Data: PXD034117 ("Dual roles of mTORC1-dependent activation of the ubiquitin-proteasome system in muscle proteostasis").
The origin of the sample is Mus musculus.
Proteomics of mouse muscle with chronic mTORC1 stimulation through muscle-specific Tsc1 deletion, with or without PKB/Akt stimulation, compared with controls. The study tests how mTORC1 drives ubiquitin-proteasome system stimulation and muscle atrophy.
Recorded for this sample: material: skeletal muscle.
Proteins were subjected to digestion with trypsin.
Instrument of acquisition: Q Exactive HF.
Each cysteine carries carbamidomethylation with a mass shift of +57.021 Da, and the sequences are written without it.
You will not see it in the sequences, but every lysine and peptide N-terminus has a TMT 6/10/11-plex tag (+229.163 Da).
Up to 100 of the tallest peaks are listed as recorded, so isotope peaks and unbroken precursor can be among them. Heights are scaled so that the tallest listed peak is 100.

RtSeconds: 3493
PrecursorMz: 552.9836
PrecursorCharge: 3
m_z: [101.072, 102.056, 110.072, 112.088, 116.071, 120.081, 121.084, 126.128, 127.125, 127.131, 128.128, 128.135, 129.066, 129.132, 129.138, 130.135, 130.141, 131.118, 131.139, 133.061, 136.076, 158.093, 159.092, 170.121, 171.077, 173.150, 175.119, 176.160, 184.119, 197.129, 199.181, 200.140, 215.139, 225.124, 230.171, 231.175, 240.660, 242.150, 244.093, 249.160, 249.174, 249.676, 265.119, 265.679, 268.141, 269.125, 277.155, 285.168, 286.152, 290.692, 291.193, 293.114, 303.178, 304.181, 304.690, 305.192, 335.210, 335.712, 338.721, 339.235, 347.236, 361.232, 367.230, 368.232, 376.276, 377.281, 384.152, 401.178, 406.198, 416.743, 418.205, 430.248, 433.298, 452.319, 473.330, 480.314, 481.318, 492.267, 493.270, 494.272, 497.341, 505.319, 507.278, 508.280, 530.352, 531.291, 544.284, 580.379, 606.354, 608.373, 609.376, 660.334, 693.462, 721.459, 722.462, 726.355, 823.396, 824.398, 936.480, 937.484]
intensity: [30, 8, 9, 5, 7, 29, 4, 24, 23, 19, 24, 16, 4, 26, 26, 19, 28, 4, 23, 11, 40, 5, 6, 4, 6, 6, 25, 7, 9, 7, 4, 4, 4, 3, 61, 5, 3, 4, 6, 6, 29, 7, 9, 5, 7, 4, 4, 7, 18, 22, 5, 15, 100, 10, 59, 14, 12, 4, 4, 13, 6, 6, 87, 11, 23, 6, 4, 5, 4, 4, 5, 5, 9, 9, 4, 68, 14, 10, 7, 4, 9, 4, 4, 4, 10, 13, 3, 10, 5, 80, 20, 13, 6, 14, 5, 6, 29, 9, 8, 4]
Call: HLQIIYEIN[Deamidated]QR - 99%
Modified residues: deamidation on N9 | Calculated monoisotopic mass: 1655.9198 Da | Error: +5.5 ppm | Bond coverage: 10 of 10 | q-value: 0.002 | Observed mass: 1655.929 Da
Annotated peaks:
imm Q: 101.072
imm E: 102.056
imm H: 110.072
imm R-NH3: 112.088
tag reporter: 126.128
tag reporter: 127.125
tag reporter: 127.131
tag reporter: 128.128
tag reporter: 128.135
tag reporter: 129.132
tag reporter: 129.138
tag reporter: 130.135
tag reporter: 130.141
tag reporter: 131.139
imm Y: 136.076
y1-NH3: 158.093
y1: 175.119
b1 2+: 184.119
tag ion: 230.171
tag ion M+1: 231.175
b2 2+: 240.660
internal LQ: 242.150
internal N[Deamidated]Q: 244.093
internal IY-CO: 249.160
internal YE-CO: 265.119
internal IY: 277.155
y2-H2O: 285.168
y2-NH3: 286.152
internal YE: 293.114
y2: 303.178
y2 M+1: 304.181
b3 2+: 304.690
b3 2+ M+1: 305.192
a1: 339.235
b4 2+: 361.232
b1: 367.230
b1 M+1: 368.232
y3-NH3: 401.178
internal IYE: 406.198
y3: 418.205
a2: 452.319
b2: 480.314
b2 M+1: 481.318
y4: 531.291
a3: 580.379
b3: 608.373
b3 M+1: 609.376
y5: 660.334
a4: 693.462
b4: 721.459
b4 M+1: 722.462
y6: 823.396
y6 M+1: 824.398
y7: 936.480
y7 M+1: 937.484